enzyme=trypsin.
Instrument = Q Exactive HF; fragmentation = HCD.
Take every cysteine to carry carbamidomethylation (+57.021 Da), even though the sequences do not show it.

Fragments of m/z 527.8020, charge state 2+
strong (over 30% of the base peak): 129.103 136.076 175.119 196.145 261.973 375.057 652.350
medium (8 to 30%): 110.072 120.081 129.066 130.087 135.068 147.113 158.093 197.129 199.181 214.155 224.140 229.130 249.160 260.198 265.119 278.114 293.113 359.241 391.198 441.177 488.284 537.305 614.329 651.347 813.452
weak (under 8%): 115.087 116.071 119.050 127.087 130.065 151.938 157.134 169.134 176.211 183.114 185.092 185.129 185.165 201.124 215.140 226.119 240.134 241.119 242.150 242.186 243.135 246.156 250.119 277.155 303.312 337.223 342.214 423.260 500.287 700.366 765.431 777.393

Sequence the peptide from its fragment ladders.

At charge 2+, a precursor m/z of 527.8020 gives a neutral mass of 1053.589 Da.

For the y series, read from the C-terminus and start from water plus a proton (19.018):
y1 147.113: +128.095 = K
y2 260.198: +113.085 = L/I
y3 423.260: +163.062 = Y
y4 537.305: +114.045 = N
y5 700.366: +163.061 = Y
y6 813.452: +113.086 = L/I
Remainder from the last y ion to MH+: 241.14 = perhaps L/I + Q (order unknown)

These singly charged ions give only part of the sequence: [241.14 Da]LYNYLK. Mass does not tell L from I, so L stands for either.

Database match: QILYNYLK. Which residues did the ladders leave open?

The gap of 241.14 is QI, calculated 241.143.
The whole peptide comes to 1053.586 Da, against 1053.589 measured.

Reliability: 99%
Peak annotations:
136.076  Y immonium
129.103  y1-H2O
147.113  y1
214.155  a2
614.329  b5-H2O
130.087  y1-NH3
391.198  int LYN
224.140  b2-H2O
537.305  y4
441.177  int YNY
260.198  y2
813.452  y6
777.393  b6-H2O
337.223  b3-H2O
700.366  y5
423.260  y3
500.287  b4-H2O
242.150  b2
242.186  y2-H2O